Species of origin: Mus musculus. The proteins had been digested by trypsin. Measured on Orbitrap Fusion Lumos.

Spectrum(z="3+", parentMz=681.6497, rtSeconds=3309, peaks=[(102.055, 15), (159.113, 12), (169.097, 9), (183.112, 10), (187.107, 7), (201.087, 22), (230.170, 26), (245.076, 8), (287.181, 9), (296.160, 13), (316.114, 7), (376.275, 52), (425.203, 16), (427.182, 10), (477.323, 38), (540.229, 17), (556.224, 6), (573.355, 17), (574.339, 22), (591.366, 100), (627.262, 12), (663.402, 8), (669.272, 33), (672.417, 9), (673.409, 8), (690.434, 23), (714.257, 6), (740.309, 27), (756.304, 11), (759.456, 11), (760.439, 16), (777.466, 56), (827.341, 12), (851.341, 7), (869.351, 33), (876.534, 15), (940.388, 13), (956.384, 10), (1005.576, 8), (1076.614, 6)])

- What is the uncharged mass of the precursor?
  A neutral mass of 2041.927 Da follows from (m/z − 1.00728) × 3.

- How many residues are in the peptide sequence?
  Length: 16 residues.

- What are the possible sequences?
  #1 [Acetyl]-ALS[Phospho]EDEAEAEVSVNTK[TMT6plex]: 99%

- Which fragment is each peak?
  m/z 102.055: immonium E
m/z 159.113: internal VS-28
m/z 169.097: internal VS-18
m/z 187.107: internal VS
m/z 201.087: internal EA
m/z 230.170: cleaved tag
m/z 245.076: internal ED
m/z 287.181: y3-18^2
m/z 296.160: b3-98
m/z 316.114: internal DEA
m/z 376.275: y1
m/z 425.203: b4-98
m/z 477.323: y2
m/z 540.229: b5-98
m/z 573.355: y3-18
m/z 574.339: y3-17
m/z 591.366: y3
m/z 669.272: b6-98
m/z 672.417: y4-18
m/z 673.409: y4-17
m/z 690.434: y4
m/z 740.309: b7-98
m/z 759.456: y5-18
m/z 760.439: y5-17
m/z 777.466: y5
m/z 869.351: b8-98
m/z 876.534: y6
m/z 940.388: b9-98
m/z 1005.576: y7
m/z 1076.614: y8

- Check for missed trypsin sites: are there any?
  Count: 0.

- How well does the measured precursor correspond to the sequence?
  theoretical_mz=681.6505; error=-1.1 ppm.